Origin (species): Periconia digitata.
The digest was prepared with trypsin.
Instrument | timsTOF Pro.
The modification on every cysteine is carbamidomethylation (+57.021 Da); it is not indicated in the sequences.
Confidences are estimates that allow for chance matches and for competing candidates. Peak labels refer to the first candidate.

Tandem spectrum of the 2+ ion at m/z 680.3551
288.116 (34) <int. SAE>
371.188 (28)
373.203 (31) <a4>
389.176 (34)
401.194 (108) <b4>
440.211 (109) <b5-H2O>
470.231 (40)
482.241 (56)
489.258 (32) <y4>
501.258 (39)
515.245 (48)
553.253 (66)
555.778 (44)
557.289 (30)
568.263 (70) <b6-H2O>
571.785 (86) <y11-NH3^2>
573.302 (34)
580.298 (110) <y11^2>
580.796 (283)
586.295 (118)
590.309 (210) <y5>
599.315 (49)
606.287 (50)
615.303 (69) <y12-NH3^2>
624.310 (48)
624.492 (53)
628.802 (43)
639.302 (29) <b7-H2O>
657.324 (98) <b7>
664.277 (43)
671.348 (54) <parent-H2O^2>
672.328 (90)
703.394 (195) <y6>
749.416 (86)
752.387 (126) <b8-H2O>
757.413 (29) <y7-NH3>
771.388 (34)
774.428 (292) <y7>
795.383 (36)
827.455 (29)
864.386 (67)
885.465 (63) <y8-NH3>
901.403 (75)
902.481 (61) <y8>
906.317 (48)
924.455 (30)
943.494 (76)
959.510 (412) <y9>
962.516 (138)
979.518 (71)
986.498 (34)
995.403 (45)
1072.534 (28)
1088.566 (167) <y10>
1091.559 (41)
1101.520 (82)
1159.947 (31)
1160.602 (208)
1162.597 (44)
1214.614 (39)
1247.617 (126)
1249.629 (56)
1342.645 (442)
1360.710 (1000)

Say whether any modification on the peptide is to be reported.
None to report.

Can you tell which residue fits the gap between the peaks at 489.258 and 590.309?
The gap is 101.051, which matches threonine (T), residue mass 101.048.

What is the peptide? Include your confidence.
LSAEGQALTNDLK
Certainty: 99%
Competing matches: none close